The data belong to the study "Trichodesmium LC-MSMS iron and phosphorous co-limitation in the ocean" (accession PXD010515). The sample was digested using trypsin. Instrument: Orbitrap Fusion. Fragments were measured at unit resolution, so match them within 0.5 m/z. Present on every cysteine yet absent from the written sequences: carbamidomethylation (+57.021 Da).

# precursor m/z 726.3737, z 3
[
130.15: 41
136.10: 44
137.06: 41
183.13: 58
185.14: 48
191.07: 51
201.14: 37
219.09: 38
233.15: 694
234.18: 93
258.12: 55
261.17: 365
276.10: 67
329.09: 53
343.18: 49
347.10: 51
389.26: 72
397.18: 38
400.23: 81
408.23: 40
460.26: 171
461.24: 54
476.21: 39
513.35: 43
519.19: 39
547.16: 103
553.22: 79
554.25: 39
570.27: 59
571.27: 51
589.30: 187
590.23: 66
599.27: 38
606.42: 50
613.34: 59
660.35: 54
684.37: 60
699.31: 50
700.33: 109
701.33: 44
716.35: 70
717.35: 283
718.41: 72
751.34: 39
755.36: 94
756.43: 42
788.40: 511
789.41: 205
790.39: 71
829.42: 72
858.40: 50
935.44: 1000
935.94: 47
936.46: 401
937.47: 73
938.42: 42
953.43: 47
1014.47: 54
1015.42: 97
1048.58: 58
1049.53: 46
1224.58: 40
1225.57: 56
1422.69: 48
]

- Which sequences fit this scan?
  RADINNAPTPLNALYYSQR
Probability: 0.99
Alternative assignments: none found

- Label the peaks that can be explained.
  m/z 136.10: imm. Y
m/z 343.18: b3+
m/z 570.27: b5+
m/z 684.37: b6+
m/z 699.31: y5-NH3+
m/z 716.35: y5+
m/z 755.36: b7+
m/z 756.43: b7+ isotope
m/z 829.42: y6+
m/z 935.44: b9-H2O+
m/z 953.43: b9+
m/z 1014.47: y8+
m/z 1224.58: y10+
m/z 1422.69: y12+

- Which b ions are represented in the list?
  b3, b5, b6, b7 and b9.

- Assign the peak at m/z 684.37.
  Peak at m/z 684.37, assigned b6+: the first 6 residues (RADINN), charge 1+.